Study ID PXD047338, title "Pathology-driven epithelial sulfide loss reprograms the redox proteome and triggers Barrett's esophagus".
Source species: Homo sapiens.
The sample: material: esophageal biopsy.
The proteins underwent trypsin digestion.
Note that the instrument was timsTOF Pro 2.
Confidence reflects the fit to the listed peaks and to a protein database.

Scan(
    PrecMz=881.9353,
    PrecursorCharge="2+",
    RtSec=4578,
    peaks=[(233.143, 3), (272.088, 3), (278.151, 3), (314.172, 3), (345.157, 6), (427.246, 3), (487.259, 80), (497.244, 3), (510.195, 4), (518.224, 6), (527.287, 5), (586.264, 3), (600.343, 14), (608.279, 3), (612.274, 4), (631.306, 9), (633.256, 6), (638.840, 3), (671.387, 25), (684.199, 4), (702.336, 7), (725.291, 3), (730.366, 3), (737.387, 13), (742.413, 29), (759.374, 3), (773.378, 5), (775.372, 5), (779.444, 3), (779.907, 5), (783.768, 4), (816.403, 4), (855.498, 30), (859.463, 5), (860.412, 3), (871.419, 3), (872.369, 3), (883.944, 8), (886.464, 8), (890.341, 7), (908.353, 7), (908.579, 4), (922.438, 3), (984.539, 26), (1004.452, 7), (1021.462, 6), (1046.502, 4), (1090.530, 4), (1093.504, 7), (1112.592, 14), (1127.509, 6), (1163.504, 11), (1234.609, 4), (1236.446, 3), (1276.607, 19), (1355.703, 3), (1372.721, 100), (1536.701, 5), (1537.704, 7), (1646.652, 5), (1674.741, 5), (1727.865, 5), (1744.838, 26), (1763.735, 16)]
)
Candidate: unassigned